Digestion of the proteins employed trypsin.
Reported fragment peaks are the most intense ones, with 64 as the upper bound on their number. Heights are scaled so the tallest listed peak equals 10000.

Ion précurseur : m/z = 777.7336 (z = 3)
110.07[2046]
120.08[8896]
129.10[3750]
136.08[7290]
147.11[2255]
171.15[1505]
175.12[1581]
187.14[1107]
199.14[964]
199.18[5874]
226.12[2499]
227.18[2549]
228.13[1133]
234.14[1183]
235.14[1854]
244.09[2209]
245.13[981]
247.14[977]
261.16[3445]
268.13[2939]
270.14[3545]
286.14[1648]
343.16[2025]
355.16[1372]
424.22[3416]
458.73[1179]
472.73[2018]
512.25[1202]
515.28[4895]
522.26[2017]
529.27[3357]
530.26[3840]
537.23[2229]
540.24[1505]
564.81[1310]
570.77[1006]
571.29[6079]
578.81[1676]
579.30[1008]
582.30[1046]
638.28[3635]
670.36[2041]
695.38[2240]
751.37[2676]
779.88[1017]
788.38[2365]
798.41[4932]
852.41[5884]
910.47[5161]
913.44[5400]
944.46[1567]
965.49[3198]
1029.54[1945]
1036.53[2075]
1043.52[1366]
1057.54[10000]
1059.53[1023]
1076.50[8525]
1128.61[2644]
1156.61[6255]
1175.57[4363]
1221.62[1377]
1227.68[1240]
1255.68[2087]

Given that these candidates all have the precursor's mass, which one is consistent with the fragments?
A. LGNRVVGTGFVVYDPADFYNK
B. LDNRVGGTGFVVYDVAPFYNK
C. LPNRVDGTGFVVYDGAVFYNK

C fits best. Series b and y, matched ions: 4 for A, 5 for B and 16 for C.

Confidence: 99%
Annotation: imm. F = 120.08, y1-H2O = 129.10, imm. Y = 136.08, y1 = 147.11, internal VV-CO = 171.15, internal VV = 199.14, internal GAV = 228.13, internal DGA = 244.09, internal FV = 247.14, y2 = 261.16, internal DGAV = 343.16, y3 = 424.22, b10++ = 529.27, y4 = 571.29, b11++ = 578.81, internal PNRVD = 582.30, y5 = 670.36, b6 = 695.38, y7 = 798.41, b9 = 910.47, y8 = 913.44, a10 = 1029.54, b10 = 1057.54, y9 = 1076.50, a11 = 1128.61, b11 = 1156.61, y10 = 1175.57, a12 = 1227.68, b12 = 1255.68